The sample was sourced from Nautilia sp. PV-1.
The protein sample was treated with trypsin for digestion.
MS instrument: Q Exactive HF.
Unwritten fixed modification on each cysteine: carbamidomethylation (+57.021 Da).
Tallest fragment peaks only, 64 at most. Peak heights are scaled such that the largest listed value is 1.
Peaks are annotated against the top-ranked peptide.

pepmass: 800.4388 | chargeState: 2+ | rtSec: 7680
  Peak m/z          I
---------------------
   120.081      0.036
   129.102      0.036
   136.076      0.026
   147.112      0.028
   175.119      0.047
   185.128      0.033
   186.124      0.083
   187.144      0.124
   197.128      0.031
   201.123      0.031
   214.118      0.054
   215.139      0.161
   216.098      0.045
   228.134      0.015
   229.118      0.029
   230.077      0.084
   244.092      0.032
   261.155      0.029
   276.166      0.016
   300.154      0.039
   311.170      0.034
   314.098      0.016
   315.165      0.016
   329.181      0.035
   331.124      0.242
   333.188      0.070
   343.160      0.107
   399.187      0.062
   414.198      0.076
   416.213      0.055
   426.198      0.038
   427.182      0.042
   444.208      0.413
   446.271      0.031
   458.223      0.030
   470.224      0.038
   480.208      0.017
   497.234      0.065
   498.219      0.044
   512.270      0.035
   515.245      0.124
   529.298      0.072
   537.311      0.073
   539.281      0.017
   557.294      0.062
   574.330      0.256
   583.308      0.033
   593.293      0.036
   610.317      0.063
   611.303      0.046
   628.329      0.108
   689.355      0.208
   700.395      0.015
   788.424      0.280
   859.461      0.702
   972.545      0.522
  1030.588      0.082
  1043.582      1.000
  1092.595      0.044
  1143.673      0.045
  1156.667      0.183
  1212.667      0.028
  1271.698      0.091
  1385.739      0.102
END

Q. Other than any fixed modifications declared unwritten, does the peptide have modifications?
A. Nope.

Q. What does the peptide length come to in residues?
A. A total of 15 residues.

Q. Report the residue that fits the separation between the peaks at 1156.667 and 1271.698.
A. The gap amounts to 115.031; the matching residue is aspartate (D) at residue mass 115.027.

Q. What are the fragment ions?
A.
1043.582 → y10
859.461 → y8
972.545 → y9
444.208 → b4
788.424 → y7
574.330 → y5
331.124 → int(TND)
689.355 → y6
1156.667 → y11
215.139 → b2
187.144 → a2
628.329 → b6
343.160 → int(NDI)
1385.739 → y13
1271.698 → y12
230.077 → int(ND)
414.198 → int(NDIA)
529.298 → a5
333.188 → y3
610.317 → b6-H2O
557.294 → b5
416.213 → a4
175.119 → y1
611.303 → b6-NH3
216.098 → int(TN)
427.182 → b4-NH3
300.154 → int(DIA)
426.198 → b4-H2O
329.181 → b3
311.170 → b3-H2O
185.128 → int(IA)
244.092 → int(DQ)
446.271 → y4
197.128 → b2-H2O
201.123 → int(DI-CO)
229.118 → int(DI)
539.281 → b5-H2O
276.166 → y2

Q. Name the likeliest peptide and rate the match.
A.
1. ITNDIAIAVDQLGTR	0.99

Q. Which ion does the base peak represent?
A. Assignment for m/z 1043.582: y10, i.e. the last 10 residues (AIAVDQLGTR), charge 1+.